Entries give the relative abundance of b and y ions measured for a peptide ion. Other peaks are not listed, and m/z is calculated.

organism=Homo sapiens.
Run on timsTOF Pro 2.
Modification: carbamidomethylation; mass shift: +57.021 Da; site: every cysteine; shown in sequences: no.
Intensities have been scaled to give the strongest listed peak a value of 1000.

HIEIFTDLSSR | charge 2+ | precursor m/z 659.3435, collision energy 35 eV
251.150; 696 b2
380.193; 288 b3
462.267; 534 y4
493.277; 1000 b4
577.294; 478 y5
640.345; 208 b5
678.342; 230 y6
741.393; 208 b6
825.410; 234 y7
856.420; 322 b7
938.494; 276 y8
969.504; 108 b8
1067.537; 454 y9
1180.621; 202 y10

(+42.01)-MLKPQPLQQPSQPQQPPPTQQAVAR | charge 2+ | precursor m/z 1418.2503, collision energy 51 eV
640.349; 571 b5
737.401; 260 b6
967.532; 714 y9
1064.585; 420 y10
1106.603; 346 b9
1290.688; 268 b11
1417.755; 511 y13
1418.746; 1000 b12

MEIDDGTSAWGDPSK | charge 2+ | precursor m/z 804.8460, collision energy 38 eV
234.145; 378 y2
261.090; 521 b2
374.174; 1000 b3
503.246; 375 y5
604.228; 446 b5
689.325; 186 y6
760.362; 388 y7
762.297; 238 b7
847.394; 391 y8
849.329; 137 b8
1005.464; 319 y10
1120.491; 251 y11
1235.517; 150 y12
1278.494; 391 b12
1348.602; 378 y13

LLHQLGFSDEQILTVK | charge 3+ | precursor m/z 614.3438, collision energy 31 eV
347.229; 960 y3
364.234; 781 b3
405.237; 836 b7^2
448.753; 896 b8^2
460.313; 562 y4
473.266; 179 y8^2
492.293; 239 b4
516.782; 587 y9^2
570.788; 617 b10^2
573.397; 522 y5
590.316; 811 y10^2
605.377; 841 b5
618.827; 234 y11^2
634.817; 1000 b11^2
662.398; 423 b6
691.359; 50 b12^2
701.456; 413 y6
807.928; 721 y14^2
809.467; 473 b7
830.498; 547 y7
864.470; 562 y15^2
896.499; 358 b8
945.525; 557 y8
1011.526; 448 b9
1032.557; 592 y9
1140.568; 468 b10
1179.626; 234 y10

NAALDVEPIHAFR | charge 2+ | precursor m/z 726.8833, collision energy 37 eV
257.124; 1000 b3
322.187; 927 y2
370.208; 726 b4
393.224; 445 y3
485.235; 902 b5
530.283; 677 y4
584.304; 701 b6
740.420; 927 y6
810.399; 792 b8
869.463; 640 y7
923.483; 372 b9
968.531; 890 y8
1083.558; 909 y9
1196.642; 329 y10
1267.679; 665 y11

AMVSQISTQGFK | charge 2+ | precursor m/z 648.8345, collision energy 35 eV
351.203; 483 y3
389.185; 99 b4
479.261; 604 y4
580.309; 219 y5
667.341; 917 y6
780.425; 1000 y7
908.484; 818 y8
995.516; 814 y9
1003.488; 653 b10
1094.584; 554 y10

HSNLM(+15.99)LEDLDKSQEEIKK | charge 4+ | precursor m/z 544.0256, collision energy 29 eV
275.208; 436 y2
300.134; 723 b5^2
339.141; 471 b3
388.292; 542 y3
452.225; 568 b4
495.285; 683 y8^2
517.334; 590 y4
535.253; 665 b9^2
552.798; 604 y9^2
599.261; 370 b5
609.340; 604 y10^2
646.377; 216 y5
666.854; 753 y11^2
712.345; 701 b6
731.375; 917 y12^2
774.436; 485 y6
787.917; 908 y13^2
861.435; 1000 y14^2
861.468; 604 y7
893.402; 322 b15^2
989.563; 304 y8
1104.589; 330 y9

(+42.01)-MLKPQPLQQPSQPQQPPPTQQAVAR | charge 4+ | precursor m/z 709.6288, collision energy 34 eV
287.142; 367 b2
425.746; 477 b7^2
484.270; 781 y9^2
532.796; 1000 y10^2
544.320; 461 y5
553.805; 590 b9^2
602.331; 504 b10^2
640.349; 633 b5
672.379; 555 y6
709.381; 449 y13^2
709.877; 598 b12^2
773.426; 137 y7
850.486; 527 b7
865.453; 879 y16^2
870.479; 242 y8
929.482; 51 y17^2
967.532; 402 y9
978.544; 352 b8
1064.585; 508 y10
1106.603; 426 b9
1192.643; 453 y11
1417.755; 410 y13
1632.845; 473 y15

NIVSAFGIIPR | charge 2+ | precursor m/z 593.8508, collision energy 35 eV
327.203; 352 b3
385.256; 219 y3
414.235; 213 b4
498.340; 319 y4
555.361; 385 y5
702.430; 400 y6
773.467; 354 y7
860.499; 1000 y8
959.567; 636 y9

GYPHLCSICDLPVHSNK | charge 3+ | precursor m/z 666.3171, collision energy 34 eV
243.127; 382 y4^2
341.188; 200 y6^2
348.188; 42 y3
397.730; 468 y7^2
455.204; 248 b4
485.247; 696 y4
535.258; 272 y9^2
568.288; 662 b5
584.315; 154 y5
602.250; 350 b10^2
681.368; 1000 y6
707.318; 432 b12^2
715.332; 396 y12^2
728.318; 308 b6
771.874; 204 y13^2
794.452; 102 y7
815.350; 236 b7
825.382; 252 b14^2
840.403; 358 y14^2
868.898; 402 b15^2
888.930; 220 y15^2
909.479; 132 y8
928.435; 210 b8
1069.510; 180 y9
1088.465; 268 b9
1182.594; 58 y10
1203.492; 220 b10

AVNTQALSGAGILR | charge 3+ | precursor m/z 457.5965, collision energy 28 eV
401.287; 388 y3
458.309; 1000 y4
514.262; 290 b5
529.346; 270 y5
543.817; 449 y11^2
585.299; 446 b6
586.367; 498 y6
673.399; 234 y7
857.520; 335 y9
985.579; 358 y10

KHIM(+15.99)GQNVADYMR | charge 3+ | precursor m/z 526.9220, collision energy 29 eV
379.245; 406 b3
469.223; 697 y3
526.281; 143 b4
527.243; 1000 y9^2
584.250; 909 y4
637.303; 354 b11^2
655.287; 806 y5
657.302; 526 y11^2
754.355; 503 y6
825.404; 434 b7
868.398; 731 y7
924.472; 149 b8

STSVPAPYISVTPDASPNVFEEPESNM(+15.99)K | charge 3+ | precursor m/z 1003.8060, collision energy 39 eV
375.187; 443 b4
495.223; 643 y4
543.277; 681 b6
718.822; 853 y12^2
721.319; 562 y6
762.338; 581 y13^2
850.361; 524 y7
903.896; 1000 y16^2
916.477; 924 b9
954.420; 567 y17^2
979.404; 286 y8
1003.509; 838 b10
1047.470; 490 y19^2
1126.472; 310 y9
1203.626; 333 b12
1225.541; 709 y10
1234.070; 586 y22^2
1318.115; 133 y24^2